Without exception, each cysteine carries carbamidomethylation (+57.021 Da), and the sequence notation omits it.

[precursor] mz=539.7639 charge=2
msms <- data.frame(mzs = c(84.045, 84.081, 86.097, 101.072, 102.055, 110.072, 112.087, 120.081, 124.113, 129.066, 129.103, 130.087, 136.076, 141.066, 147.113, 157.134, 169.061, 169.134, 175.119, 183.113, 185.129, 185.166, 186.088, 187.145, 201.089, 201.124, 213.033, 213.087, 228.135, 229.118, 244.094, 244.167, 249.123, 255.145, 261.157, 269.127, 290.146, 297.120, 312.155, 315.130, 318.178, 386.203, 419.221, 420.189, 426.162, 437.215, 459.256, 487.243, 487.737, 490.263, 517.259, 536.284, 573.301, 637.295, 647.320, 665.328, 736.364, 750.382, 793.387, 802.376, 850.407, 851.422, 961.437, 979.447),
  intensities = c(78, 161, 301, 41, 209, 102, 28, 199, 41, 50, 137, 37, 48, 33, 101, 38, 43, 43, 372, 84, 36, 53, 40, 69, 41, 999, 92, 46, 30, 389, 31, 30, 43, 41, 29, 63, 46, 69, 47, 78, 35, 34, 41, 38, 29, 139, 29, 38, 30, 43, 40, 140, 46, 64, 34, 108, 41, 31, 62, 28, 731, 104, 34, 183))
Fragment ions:
y1: 175.119
y2: 290.146
y3: 437.215
y4: 536.284
y5: 665.328
y6: 736.364
y7: 793.387
y8: 850.407
y9: 979.447
b2: 229.118
y3-NH3: 420.189
y5-H2O: 647.320
y9-H2O: 961.437
a2: 201.124
int. GA-CO: 101.072
int. GA: 129.066
int. GGA: 186.088
int. AE: 201.089
int. EGG: 244.094
int. EGGA: 315.130
imm. E-H2O: 84.045
imm. E: 102.055
imm. R-NH3: 112.087
imm. F: 120.081
What it could be:
1) VEGGAEVFDR - secure
Modifications: none
Calculated mass: 1077.5091 Da
Mass error: +3.9 ppm
Cleavages seen: 9 of 9
Residues whose order the peaks leave open: none

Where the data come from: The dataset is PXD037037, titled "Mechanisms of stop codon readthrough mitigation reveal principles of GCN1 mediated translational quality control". Species listed for the study: Caenorhabditis elegans and Homo sapiens. The protein sample was treated with trypsin for digestion. The measurements used Q Exactive HF as the mass spectrometer and HCD for fragmentation.